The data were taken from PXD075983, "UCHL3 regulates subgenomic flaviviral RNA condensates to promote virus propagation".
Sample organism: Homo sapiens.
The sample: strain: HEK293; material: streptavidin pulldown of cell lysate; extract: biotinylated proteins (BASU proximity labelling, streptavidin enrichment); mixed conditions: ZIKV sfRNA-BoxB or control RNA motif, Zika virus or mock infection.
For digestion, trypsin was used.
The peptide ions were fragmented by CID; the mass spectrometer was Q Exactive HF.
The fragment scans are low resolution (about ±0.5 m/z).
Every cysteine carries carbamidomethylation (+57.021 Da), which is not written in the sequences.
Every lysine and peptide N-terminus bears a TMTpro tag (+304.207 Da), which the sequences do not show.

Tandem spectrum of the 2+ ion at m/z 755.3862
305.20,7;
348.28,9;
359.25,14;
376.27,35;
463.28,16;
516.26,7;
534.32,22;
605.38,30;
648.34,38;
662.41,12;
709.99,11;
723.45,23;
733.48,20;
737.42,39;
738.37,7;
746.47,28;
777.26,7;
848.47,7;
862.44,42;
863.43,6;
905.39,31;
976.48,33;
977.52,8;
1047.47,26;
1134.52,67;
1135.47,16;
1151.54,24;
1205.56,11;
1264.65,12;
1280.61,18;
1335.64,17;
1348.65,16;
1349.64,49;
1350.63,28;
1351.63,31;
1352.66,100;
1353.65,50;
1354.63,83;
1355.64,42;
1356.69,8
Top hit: ASAAGAECELAR
Confidence in the match: almost certain
Intensity explained: 50%; Cleavages seen: 10 of 11; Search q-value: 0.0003; Protein match: RING finger protein unkempt homolog (UNK, Q9C0B0); Organism: Homo sapiens; Neutral mass: 1508.758 Da; Order not fixed by the main ion series: C8-E9
Fragment matches: 359.25: y3, 648.34: y5, 777.26: y6, 848.47: y7, 905.39: y8, 976.48: y9, 1047.47: y10, 1134.52: y11, 376.27: b1, 463.28: b2, 534.32: b3, 605.38: b4, 662.41: b5, 733.48: b6, 862.44: b7, 1151.54: b9, 1264.65: b10, 1335.64: b11, 516.26: b3-H2O, 348.28: a1, 746.47: p-H2O++, 863.43: b7 iso1, 977.52: y9 iso1, 1135.47: y11 iso1